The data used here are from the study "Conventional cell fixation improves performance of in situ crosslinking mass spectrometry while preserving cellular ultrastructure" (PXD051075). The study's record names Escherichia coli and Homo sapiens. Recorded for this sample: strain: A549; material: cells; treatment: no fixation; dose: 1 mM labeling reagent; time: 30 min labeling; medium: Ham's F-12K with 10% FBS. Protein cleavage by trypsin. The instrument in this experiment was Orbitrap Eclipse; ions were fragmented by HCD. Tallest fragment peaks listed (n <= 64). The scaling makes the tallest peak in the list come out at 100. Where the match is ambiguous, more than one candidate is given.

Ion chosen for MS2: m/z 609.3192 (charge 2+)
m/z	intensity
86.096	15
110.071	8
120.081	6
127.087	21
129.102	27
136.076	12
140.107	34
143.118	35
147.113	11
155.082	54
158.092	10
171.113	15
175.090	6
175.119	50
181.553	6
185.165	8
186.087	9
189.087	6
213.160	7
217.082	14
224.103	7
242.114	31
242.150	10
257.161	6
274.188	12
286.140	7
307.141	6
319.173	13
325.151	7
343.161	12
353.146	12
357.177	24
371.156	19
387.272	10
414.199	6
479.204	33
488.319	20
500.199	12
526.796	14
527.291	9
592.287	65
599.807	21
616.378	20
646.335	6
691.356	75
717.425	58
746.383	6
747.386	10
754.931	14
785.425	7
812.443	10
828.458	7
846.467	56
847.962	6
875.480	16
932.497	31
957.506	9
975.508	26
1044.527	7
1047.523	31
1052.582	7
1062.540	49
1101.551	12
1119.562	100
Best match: GLDGK[+56.0262]VIC[+57.0215]GSR
P(correct): 0.90
Modified residues: propionylation on K5 and carbamidomethylation on C8
Chemical formula: C50H88N16O17S
Precursor mass error: +0.4 ppm
Intensity explained: 35%
Bond coverage: 8 of 10
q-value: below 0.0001
From protein: Serine/arginine-rich splicing factor 7 (SRSF7, Q16629)
Species: Homo sapiens
Precursor neutral mass: 1216.624 Da
Residues the ladder does not order: G1-L2, G9-S10
Annotation: 86.096 -> imm(L/I), 143.118 -> a2+, 158.092 -> y1-NH3+, 171.113 -> b2+, 175.119 -> y1+, 286.140 -> b3+, 319.173 -> y3+, 325.151 -> b4-H2O+, 343.161 -> b4+, 357.177 -> internal DGK[+56.0262], 479.204 -> y4+, 592.287 -> y5+, 691.356 -> y6+, 875.480 -> y7+, 932.497 -> y8+, 1047.523 -> y9+